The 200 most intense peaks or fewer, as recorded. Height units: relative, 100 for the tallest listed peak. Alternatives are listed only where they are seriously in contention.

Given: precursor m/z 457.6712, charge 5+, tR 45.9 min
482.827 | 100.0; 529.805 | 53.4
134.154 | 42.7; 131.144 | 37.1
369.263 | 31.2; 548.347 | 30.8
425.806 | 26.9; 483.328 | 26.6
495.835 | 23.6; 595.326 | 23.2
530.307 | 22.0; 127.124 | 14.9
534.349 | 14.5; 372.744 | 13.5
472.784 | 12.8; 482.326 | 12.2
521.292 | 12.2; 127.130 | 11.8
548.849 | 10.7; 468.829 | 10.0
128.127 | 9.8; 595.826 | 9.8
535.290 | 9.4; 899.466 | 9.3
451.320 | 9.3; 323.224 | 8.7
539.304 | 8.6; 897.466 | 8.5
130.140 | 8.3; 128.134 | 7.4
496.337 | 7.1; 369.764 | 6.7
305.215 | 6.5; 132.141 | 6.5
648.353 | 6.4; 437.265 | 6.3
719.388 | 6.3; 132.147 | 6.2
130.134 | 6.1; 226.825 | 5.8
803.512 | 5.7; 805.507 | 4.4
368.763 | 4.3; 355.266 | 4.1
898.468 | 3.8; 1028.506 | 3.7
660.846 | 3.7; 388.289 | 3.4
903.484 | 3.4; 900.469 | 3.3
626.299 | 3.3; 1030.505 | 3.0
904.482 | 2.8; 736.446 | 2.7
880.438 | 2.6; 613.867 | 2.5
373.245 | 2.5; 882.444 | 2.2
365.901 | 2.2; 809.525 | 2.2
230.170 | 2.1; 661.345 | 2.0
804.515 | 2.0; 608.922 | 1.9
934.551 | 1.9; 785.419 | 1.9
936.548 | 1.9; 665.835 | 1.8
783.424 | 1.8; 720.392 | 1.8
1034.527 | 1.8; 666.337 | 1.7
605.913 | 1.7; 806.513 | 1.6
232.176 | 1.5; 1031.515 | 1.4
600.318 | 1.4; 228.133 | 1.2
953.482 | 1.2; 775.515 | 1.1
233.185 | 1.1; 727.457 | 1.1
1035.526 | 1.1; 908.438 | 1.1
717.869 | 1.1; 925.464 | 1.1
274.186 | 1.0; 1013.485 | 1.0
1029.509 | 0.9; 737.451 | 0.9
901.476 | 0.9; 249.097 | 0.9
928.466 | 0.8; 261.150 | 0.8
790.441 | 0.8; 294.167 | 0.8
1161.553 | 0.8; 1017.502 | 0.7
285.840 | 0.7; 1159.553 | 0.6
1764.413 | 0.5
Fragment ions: y1 451.320 | y3++ 372.744 | y4++ 437.265 | y5++ 472.784 | y6++ 529.805 | y7++ 595.326 | y8++ 660.846 | y9++ 717.869 | b1++ 369.263 | b2++ 425.806 | b3++ 482.827 | b4++ 548.347 | b5++ 613.867 | y3-NH3 727.457 | y6-NH3++ 521.292 | internal-LN 228.133 | internal-HR 294.167 | intact tag 305.215 | reporter 127.124 | reporter 127.130 | reporter 128.127 | reporter 128.134 | reporter 130.134 | reporter 130.140 | reporter 131.144 | reporter 132.141 | reporter 132.147 | reporter 134.154 | b1++ isotope 369.764 | y3++ isotope 373.245 | b3++ isotope 483.328 | y6++ isotope 530.307 | b4++ isotope 548.849 | y7++ isotope 595.826 | y8++ isotope 661.345
Proposed peptides:
  [TMTpro]-K[TMTpro]LNMMNAEHRK[TMTpro] (0.99)
Modified residues: a TMTpro tag on the N-terminus, a TMTpro tag on K1 and a TMTpro tag on K11 | Monoisotopic mass: 2283.3125 Da | Bonds covered: 9 of 10 | Precursor neutral mass: 2283.320 Da | Order not shown by the fragments: H9-R10

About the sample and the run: Cleaved with trypsin. Spectra were acquired on Orbitrap Fusion Lumos.